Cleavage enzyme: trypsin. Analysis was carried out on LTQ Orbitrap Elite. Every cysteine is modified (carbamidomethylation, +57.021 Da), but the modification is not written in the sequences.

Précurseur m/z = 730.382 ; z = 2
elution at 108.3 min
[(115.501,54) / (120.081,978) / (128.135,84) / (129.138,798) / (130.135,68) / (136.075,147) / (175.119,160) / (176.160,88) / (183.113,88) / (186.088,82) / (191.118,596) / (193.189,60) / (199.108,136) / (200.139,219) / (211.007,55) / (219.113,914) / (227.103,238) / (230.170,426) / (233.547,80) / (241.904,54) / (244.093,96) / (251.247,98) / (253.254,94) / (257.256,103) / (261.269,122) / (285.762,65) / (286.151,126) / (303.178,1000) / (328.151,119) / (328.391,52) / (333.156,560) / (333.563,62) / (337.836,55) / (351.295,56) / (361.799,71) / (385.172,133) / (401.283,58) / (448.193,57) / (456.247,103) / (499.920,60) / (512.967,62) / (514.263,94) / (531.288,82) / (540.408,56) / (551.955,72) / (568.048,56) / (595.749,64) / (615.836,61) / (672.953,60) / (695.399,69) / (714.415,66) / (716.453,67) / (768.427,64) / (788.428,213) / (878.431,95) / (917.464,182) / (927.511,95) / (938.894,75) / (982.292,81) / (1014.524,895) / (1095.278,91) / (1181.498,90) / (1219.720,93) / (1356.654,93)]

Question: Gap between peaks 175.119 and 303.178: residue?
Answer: The spacing comes out at 128.059. That corresponds to glutamine (Q), residue mass 128.059.

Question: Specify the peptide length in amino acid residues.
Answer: 13 residues long.

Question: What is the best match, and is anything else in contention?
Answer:
1. FANIPETGVLDQR - 99%

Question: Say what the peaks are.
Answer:
303.18 → y2
120.08 → Imm-F
219.11 → b2
1014.52 → y9
191.12 → a2
333.16 → b3
227.10 → int(PE)
788.43 → y7
917.46 → y8
175.12 → y1
199.11 → int(PE-CO)
385.17 → int(PETG)
286.15 → y2-NH3
328.15 → int(PET)
456.25 → int(VLDQ)
244.09 → int(DQ)
514.26 → y4-NH3
531.29 → y4
186.09 → int(AN)

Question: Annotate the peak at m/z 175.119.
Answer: Ion: y1. m/z: 175.119. Corresponds to the last residue (R), charge 1+.

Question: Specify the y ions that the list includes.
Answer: y1, y2, y4, y7, y8 and y9.